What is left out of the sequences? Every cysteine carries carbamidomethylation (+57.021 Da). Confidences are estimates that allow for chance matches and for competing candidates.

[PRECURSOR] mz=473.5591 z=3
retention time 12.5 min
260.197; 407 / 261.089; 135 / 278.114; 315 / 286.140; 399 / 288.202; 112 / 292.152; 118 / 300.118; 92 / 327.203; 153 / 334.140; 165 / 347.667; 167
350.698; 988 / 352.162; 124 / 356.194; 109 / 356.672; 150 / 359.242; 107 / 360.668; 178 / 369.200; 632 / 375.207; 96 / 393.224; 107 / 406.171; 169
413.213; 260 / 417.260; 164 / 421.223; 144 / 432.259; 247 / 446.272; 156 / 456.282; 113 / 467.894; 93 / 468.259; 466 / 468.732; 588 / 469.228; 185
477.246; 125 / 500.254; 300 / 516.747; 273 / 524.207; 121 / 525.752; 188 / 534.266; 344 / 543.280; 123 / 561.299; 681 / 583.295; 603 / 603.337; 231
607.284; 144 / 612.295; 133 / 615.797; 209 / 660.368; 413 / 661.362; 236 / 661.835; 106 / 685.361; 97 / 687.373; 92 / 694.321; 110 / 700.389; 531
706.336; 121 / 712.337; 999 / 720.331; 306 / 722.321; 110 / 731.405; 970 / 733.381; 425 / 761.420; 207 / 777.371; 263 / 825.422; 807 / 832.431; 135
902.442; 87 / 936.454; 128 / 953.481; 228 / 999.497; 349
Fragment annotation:
- y3, 369.200
- y5, 583.295
- y5++, 292.152
- y6, 712.337
- y6++, 356.672
- y7, 825.422
- y7++, 413.213
- y8, 953.481
- y8++, 477.246
- y9++, 534.266
- y10++, 615.797
- y6-H2O, 694.321
- y6-H2O++, 347.667
- y8-NH3, 936.454
- y8-NH3++, 468.732
- y9-NH3++, 525.752
- y10-NH3++, 607.284
- b3-H2O, 334.140
- internal-DVH, 352.162
- internal-NQL, 356.194
- internal-YNQ, 406.171
Putative peptide: STYNQLEDVHGR - 99%
Calculated monoisotopic mass: 1417.6586 Da
Precursor mass error: -2.2 ppm
Cleavages seen: 7 of 11
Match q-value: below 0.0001
Measured neutral mass: 1417.655 Da

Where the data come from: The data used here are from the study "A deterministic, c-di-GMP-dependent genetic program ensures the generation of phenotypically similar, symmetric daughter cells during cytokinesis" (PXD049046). Sample from Myxococcus xanthus. Digestion enzyme: trypsin. Which instrument and fragmentation? Orbitrap Exploris 480 and HCD.